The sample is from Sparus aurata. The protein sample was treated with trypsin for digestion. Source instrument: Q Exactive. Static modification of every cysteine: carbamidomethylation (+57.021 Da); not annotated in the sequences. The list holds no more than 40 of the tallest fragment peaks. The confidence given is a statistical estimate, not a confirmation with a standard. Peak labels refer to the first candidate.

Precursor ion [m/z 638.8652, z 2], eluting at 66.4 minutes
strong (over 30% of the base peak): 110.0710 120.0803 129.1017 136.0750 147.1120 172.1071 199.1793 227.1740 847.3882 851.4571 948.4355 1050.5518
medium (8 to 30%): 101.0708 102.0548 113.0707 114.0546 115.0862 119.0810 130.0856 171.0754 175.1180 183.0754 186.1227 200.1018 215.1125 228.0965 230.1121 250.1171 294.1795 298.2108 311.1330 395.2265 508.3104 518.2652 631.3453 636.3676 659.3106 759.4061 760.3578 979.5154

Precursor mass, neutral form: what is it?
First m/z − 1.00728, then × 2: 1275.716 Da.

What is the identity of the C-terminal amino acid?
That is lysine (K).

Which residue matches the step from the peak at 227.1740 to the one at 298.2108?
The match is alanine (A): gap 71.0368, residue mass 71.0371.

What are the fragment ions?
147.1120 y1
294.1795 y2
395.2265 y3
508.3104 y4
636.3676 y6
851.4571 y8
979.5154 y9
1050.5518 y10
227.1740 b2
298.2108 b3
129.1017 y1-H2O
130.0856 y1-NH3
199.1793 a2
172.1071 int AQ-CO
200.1018 int AQ
101.0708 Q immonium
120.0803 F immonium

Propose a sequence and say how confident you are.
ILAQSQGAITFK (99%)

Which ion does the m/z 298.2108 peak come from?
m/z 298.2108: b3, the first 3 residues (ILA), charge 1+.

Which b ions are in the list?
b2 and b3.

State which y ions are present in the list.
y1, y2, y3, y4, y6, y8, y9 and y10.